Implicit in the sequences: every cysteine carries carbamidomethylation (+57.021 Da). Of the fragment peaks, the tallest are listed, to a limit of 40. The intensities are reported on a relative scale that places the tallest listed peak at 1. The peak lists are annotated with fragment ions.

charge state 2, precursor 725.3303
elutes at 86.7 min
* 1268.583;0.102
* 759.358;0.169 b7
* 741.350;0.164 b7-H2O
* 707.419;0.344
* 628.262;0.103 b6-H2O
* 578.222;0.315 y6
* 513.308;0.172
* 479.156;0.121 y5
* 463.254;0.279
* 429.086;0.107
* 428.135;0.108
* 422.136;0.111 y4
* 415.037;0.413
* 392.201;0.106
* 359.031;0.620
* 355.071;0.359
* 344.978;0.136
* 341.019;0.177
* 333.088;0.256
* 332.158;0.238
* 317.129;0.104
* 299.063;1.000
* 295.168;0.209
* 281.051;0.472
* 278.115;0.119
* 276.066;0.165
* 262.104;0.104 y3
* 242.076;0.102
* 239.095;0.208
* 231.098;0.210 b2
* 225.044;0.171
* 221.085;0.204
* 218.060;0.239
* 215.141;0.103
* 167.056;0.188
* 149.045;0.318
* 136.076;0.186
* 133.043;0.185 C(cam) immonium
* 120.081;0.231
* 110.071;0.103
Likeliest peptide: TETQADLIVGCDGA - very likely
Mods: only the fixed ones; Explained intensity: 16%; Backbone bonds with an ion: 6 of 13; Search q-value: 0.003; Protein match: Kynurenine 3-monooxygenase (kmo, Q1RLY6); Residues: 164-177; Neutral mass: 1448.646 Da

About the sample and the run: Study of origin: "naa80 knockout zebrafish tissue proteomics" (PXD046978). The sample under study is from Danio rerio. The sample: material: gut; genotype: wild type. Digest: trypsin. Tandem mass spectra were obtained on Orbitrap Exploris 480 by means of HCD fragmentation.